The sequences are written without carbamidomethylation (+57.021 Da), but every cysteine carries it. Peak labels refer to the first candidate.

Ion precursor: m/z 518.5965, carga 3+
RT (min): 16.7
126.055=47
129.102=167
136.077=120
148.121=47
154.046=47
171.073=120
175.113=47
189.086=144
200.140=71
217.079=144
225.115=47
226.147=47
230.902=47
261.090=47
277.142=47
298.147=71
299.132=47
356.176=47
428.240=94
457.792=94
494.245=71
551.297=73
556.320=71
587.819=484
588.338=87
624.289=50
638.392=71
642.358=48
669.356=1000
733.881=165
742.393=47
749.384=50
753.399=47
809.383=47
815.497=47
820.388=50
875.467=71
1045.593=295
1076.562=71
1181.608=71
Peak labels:
- y6, 815.50
- y8 +MV, 1045.59
- y9++ +E, 587.82
- y10++ +Y, 669.36
- y11++ +E, 733.88
- b2 +SE, 217.08
- y3-NH3, 428.24
- y4-NH3, 556.32
- a2, 189.09
- internal EM, 261.09
- Imm-Y, 136.08
Putative IDs: {"SEYEMVIEKNRR": 0.90}
Modifications: none | Molecular formula: C65H108N20O22S | Calculated mass: 1552.7668 Da | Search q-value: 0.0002 | Observed mass: 1552.768 Da | Order not fixed by the main ion series: M5-V6, I7-R12

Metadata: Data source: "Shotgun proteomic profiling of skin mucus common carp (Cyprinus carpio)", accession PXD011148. The sample was obtained from Cyprinus carpio. Conditions of this sample: material: skin mucus; treatment: non-exposed control; group: non-exposed control. Cleavage enzyme: trypsin. Measurements were performed with TripleTOF 5600 as the instrument.